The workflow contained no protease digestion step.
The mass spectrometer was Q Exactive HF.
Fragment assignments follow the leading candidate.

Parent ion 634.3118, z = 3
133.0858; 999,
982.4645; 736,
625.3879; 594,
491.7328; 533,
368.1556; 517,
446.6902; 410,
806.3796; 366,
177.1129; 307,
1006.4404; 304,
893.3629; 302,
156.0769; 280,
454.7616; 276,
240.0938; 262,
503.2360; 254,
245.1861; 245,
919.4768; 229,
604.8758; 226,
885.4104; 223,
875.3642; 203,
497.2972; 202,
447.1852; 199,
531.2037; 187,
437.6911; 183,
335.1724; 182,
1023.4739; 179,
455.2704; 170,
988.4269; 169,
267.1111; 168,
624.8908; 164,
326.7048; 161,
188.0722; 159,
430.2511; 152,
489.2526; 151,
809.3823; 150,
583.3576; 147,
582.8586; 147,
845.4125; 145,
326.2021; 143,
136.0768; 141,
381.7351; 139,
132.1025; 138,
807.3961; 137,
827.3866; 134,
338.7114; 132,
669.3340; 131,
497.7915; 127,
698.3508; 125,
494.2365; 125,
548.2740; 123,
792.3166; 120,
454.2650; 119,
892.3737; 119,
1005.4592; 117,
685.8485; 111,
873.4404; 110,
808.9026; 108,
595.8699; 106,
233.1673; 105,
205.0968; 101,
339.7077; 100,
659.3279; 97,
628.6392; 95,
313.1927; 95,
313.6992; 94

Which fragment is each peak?
136.08 Y immonium, 156.08 y1, 240.09 b2, 267.11 y2-H2O, 335.17 y5++, 368.16 b3, 491.73 y8++, 548.27 y9++, 628.64 precursor-NH3+++, 659.33 b5, 669.33 y5, 685.85 y11++, 698.35 internal-PSELRD, 806.38 b6, 808.90 b13++, 873.44 b14++, 885.41 y7, 919.48 b7, 982.46 y8

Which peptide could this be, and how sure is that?
[Gln->pyro-Glu]-QQQYKFLPSELRDEH (high)

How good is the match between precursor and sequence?
m/z (calc) = 634.3111; error = +1.1 ppm.

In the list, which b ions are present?
b2, b3, b5, b6, b7, b13 and b14.